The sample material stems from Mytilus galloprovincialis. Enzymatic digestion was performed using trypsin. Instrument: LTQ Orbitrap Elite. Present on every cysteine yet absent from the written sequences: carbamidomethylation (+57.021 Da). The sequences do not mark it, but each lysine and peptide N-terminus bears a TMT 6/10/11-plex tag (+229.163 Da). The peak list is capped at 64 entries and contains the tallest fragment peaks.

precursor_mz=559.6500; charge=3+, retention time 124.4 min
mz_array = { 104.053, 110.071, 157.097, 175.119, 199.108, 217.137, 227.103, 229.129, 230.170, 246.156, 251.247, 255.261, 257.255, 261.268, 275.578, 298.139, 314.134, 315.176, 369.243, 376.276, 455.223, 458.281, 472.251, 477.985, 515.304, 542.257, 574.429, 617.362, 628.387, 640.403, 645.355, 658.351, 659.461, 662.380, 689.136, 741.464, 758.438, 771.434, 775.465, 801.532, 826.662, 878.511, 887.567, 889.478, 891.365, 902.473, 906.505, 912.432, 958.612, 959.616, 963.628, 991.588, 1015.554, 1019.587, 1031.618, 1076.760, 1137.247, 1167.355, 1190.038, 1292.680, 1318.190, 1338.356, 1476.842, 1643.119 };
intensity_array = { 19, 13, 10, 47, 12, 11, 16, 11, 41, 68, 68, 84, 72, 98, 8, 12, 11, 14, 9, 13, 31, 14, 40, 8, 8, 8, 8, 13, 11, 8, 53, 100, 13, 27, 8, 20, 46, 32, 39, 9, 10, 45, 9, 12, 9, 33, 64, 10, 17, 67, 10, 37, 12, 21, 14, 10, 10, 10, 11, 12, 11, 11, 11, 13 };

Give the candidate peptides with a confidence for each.
  RFEIMIVSPEAR (confidence 99%)

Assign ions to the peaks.
imm M at 104.053 | y1 at 175.119 | int. PE-28 at 199.108 | int. PE at 227.103 | y2-17 at 229.129 | cleaved tag at 230.170 | y2 at 246.156 | int. PEA at 298.139 | int. SPE at 314.134 | y4-17 at 455.223 | y4 at 472.251 | y5-17 at 542.257 | b3-17 at 645.355 | y6 at 658.351 | b3 at 662.380 | b4-17 at 758.438 | y7 at 771.434 | b4 at 775.465 | a5 at 878.511 | b5-17 at 889.478 | y8 at 902.473 | b5 at 906.505 | a6 at 991.588 | y9 at 1015.554 | b6 at 1019.587

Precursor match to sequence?
Taking 559.6500 as the calculated m/z, the error equals 0.0 ppm.